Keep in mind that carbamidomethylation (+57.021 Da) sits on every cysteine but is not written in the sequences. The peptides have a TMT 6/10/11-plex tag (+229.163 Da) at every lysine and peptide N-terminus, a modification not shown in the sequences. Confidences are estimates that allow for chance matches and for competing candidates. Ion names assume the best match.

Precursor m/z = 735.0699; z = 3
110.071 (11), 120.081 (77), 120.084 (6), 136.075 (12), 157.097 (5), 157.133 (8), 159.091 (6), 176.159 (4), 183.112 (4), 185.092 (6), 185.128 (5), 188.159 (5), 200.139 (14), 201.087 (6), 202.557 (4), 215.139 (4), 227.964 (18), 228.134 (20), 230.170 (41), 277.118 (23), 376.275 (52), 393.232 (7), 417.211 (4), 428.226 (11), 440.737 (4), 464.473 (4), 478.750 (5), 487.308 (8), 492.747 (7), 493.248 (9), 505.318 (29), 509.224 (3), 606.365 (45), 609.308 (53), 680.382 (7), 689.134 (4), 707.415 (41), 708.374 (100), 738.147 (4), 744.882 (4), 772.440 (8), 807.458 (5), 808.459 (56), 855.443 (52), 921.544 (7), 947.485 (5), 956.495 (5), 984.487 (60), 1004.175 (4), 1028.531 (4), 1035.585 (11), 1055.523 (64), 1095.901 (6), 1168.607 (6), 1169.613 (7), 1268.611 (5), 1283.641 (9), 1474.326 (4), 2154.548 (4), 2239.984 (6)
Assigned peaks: 376.275 is y1 +K, 505.318 is y2 +E, 606.365 is y3 +T, 707.415 is y4 +T, 808.459 is y5 +T, 921.544 is y6 +I, 1035.585 is y7 +N, 393.232 is b1 +Y, 609.308 is b3 +SE, 708.374 is b4 +V, 855.443 is b5 +F, 984.487 is b6 +E, 1055.523 is b7 +A, 1168.607 is b8 +I, 487.308 is y2-H2O, 680.382 is a4, 956.495 is a6, 157.133 is int AI-CO, 185.128 is int AI, 200.139 is int IN-CO, 201.087 is int EA, 215.139 is int IT, 228.134 is int IN, 277.118 is int FE, 120.081 is Imm-F, 136.075 is Imm-Y, 230.170 is cleaved tag, 1169.613 is b8 isotope
Likeliest peptide: YSEVFEAINITTTEK
ID confidence: very strong
Chemical formula: C94[13C]8H161N19[15N]2O32
Theoretical neutral mass: 2202.1826 Da
Error: +2.4 ppm
Share of listed intensity explained: 81%
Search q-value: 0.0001
Protein: Casein kinase II subunit alpha (CkIIalpha, P08181)
Position in protein: 48-62

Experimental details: The origin of the sample is Drosophila melanogaster. Conditions of this sample: material: embryos; time: 18-24 h after egg laying; extract: anti-HA immunoprecipitation; mixed conditions: BRWD3-HA IP and Oregon-R control IP, 3 replicates each. The protein sample was treated with trypsin for digestion. Mass spectrometer Orbitrap Fusion, fragmentation HCD.